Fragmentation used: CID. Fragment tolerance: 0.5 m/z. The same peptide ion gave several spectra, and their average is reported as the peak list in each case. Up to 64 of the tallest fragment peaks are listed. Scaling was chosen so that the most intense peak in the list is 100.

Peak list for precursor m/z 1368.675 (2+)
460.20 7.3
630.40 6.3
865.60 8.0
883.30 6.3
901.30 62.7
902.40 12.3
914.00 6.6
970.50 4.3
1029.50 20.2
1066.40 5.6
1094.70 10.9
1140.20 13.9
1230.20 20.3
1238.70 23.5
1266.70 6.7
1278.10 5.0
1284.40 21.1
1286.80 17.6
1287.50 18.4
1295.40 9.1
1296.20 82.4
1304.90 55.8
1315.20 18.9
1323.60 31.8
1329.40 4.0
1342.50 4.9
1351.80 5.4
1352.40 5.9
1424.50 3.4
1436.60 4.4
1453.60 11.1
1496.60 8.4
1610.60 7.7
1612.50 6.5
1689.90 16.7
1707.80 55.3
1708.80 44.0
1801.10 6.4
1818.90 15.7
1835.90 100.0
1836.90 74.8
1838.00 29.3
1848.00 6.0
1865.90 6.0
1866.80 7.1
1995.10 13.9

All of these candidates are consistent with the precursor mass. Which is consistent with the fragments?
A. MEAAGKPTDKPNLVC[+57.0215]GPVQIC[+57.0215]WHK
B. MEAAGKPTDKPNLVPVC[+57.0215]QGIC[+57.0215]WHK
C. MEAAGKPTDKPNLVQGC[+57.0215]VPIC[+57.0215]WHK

A. Counting the matched b and y ions gives 14 for A, 11 for B and 11 for C.

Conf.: 99%
Fragment ions:
460.20 b5
630.40 y4
883.30 b9-H2O
901.30 b9
902.40 b9 13C
970.50 y7
1029.50 b10
1238.70 y22++
1266.70 y10-H2O
1284.40 y10
1286.80 b23-H2O++
1496.60 y12
1610.60 y13
1612.50 b15
1707.80 y14
1708.80 y14 13C
1818.90 y15-NH3
1835.90 y15
1836.90 y15 13C
1848.00 b18-H2O
1865.90 b18
1866.80 b18 13C